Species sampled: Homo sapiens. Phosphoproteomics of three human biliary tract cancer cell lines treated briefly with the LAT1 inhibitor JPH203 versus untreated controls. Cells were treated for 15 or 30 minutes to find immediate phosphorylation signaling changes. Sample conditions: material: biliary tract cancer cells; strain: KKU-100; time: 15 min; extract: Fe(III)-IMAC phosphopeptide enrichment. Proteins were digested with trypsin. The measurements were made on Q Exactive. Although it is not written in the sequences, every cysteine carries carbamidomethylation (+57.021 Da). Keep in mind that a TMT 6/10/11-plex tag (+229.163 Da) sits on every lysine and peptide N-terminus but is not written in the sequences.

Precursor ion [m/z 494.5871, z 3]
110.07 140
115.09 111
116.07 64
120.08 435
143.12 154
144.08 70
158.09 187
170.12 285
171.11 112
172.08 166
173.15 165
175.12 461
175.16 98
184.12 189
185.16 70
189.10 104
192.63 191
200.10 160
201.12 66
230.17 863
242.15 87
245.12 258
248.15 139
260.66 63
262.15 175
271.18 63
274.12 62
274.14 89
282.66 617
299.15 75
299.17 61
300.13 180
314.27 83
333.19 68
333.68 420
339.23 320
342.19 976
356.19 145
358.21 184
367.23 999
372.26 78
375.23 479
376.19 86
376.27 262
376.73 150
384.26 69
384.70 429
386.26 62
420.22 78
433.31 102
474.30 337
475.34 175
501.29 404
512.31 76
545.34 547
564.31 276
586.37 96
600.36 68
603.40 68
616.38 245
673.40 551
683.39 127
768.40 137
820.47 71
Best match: HQS[+79.9663]FGAAVLSR (confidence 0.99)
Calculated monoisotopic mass: 1480.7391 Da; Precursor error: +0.3 ppm; Explained intensity: 63%; Protein: Rho guanine nucleotide exchange factor 16 (ARHGEF16, Q5VV41); Position in protein: 105-115; Species: Homo sapiens
Fragment assignments:
110.07 140 [immonium H]
115.09 111 [?]
116.07 64 [?]
120.08 435 [immonium F]
143.12 154 [int AV-CO]
144.08 70 [?]
158.09 187 [y1-NH3]
170.12 285 [?]
171.11 112 [int AV]
172.08 166 [?]
173.15 165 [?]
175.12 461 [y1]
175.16 98 [?]
184.12 189 [b1^2]
185.16 70 [?]
189.10 104 [?]
192.63 191 [?]
200.10 160 [int GAA]
201.12 66 [int LS]
230.17 863 [cleaved tag]
242.15 87 [int AAV]
245.12 258 [y2-NH3]
248.15 139 [b2^2]
260.66 63 [?]
262.15 175 [y2]
271.18 63 [?]
274.12 62 [?]
274.14 89 [?]
282.66 617 [b3-H3PO4^2]
299.15 75 [?]
299.17 61 [int GAAV]
300.13 180 [?]
314.27 83 [?]
333.19 68 [?]
333.68 420 [?]
339.23 320 [a1]
342.19 976 [?]
356.19 145 [b4-H3PO4^2]
358.21 184 [y3-NH3]
367.23 999 [b1]
372.26 78 [?]
375.23 479 [y3]
376.19 86 [?]
376.27 262 [?]
376.73 150 [?]
384.26 69 [?]
384.70 429 [b5-H3PO4^2]
386.26 62 [?]
420.22 78 [b6-H3PO4^2]
433.31 102 [?]
474.30 337 [y4]
475.34 175 [?]
501.29 404 [?]
512.31 76 [?]
545.34 547 [y5]
564.31 276 [b3-H3PO4]
586.37 96 [?]
600.36 68 [?]
603.40 68 [?]
616.38 245 [y6]
673.40 551 [y7]
683.39 127 [?]
768.40 137 [b5-H3PO4]
820.47 71 [y8]